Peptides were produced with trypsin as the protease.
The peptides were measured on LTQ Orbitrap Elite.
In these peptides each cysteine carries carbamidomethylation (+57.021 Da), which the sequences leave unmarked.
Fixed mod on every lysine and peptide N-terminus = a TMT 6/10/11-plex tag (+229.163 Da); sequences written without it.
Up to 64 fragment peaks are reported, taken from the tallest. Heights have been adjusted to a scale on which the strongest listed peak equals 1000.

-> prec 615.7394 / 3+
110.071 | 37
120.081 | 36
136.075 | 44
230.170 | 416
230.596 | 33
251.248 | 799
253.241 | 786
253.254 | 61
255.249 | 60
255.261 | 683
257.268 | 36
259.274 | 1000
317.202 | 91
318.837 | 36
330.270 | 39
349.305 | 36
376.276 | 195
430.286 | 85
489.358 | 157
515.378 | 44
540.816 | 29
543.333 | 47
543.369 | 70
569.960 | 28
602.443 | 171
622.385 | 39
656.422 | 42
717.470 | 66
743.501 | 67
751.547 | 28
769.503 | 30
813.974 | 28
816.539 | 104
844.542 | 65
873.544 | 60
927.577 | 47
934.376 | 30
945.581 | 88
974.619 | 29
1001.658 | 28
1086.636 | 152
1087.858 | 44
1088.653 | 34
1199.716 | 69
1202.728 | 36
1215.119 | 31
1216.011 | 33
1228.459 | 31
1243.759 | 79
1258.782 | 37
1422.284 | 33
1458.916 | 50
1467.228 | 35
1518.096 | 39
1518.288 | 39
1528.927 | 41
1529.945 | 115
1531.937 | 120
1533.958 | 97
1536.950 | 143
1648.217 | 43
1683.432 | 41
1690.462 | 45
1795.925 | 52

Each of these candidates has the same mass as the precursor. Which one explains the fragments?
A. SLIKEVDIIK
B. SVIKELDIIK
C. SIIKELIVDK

A
Looking at matched b and y ions, we get 11 for A, 7 for B and 6 for C.

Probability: 0.99
Fragment annotation:
cleaved tag	230.170
b1	317.202
y1	376.276
b2	430.286
y2	489.358
a3	515.378
b3	543.369
y3	602.443
b7^2	622.385
y4	717.470
y5	816.539
y6-H2O	927.577
y6	945.581
b7	1243.759